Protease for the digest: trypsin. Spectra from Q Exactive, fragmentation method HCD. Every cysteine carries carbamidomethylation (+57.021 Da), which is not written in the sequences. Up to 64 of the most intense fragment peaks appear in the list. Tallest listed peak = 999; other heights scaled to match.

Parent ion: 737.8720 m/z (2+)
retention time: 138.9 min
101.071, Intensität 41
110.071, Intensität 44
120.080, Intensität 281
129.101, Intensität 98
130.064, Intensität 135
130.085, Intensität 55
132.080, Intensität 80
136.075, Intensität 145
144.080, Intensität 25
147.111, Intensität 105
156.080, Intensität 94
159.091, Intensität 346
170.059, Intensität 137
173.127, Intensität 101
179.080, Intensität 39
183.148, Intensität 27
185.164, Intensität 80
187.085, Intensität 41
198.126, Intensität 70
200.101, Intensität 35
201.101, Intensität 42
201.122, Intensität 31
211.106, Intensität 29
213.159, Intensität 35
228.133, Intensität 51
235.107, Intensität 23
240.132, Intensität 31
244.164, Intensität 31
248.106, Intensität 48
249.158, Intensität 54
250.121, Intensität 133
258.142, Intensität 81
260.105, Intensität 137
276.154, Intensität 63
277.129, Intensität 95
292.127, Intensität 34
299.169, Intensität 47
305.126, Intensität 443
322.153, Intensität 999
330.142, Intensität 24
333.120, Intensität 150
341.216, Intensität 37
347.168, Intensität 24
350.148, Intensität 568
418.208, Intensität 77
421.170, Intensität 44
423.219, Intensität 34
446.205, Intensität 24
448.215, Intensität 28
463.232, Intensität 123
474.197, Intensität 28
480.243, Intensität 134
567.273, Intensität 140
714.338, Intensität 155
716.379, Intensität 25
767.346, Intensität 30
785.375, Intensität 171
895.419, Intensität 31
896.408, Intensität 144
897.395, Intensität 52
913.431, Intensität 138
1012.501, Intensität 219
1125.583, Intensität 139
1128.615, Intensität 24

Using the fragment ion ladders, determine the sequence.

For the precursor at m/z 737.8720 in charge state 2+, the neutral mass is 1473.729 Da.

y series from the C-terminal end, starting value H2O + H+ (19.018):
y1 147.111: +128.093 = K
y2 276.154: +129.043 = E
y3 423.219: +147.065 = F
y4 480.243: +57.024 = G
y5 567.273: +87.030 = S
y6 714.338: +147.065 = F
y7 785.375: +71.037 = A
y8 913.431: +128.056 = Q
y9 1012.501: +99.070 = V
y10 1125.583: +113.082 = L/I
Between the last y ion and the whole peptide (MH+): 349.15 = a gap (could be W + Y, in either order)

b series, N-terminal end first, starting from the mass of a proton (1.007):
b2 350.148: +349.141 = a gap (could be W + Y, in either order)
b3 463.232: +113.084 = L/I

So far the sequence reads (349.141 Da)LVQAFSGFEK, with masses in place of the unread parts. Any L could be I.

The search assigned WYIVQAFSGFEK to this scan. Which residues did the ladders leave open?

349.141 Da is WY, whose residues add up to 349.143.
Peptide mass: 1473.729 Da (calculated).

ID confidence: 0.99
What each peak is:
322.153,a2
350.148,b2
159.091,immonium W
120.080,immonium F
1012.501,y9
785.375,y7
714.338,y6
136.075,immonium Y
896.408,y8-NH3
567.273,y5
1125.583,y10
913.431,y8
480.243,y4
463.232,b3
147.111,y1
129.101,y1-H2O
258.142,y2-H2O
185.164,internal IV-CO
276.154,y2
130.085,y1-NH3
228.133,internal VQ
299.169,internal VQA
421.170,internal SGFE
101.071,immonium Q
341.216,internal IVQ
200.101,internal QA
213.159,internal IV
423.219,y3
292.127,internal FSG
895.419,y8-H2O
448.215,y8-H2O²⁺
347.168,internal QAF
235.107,internal FS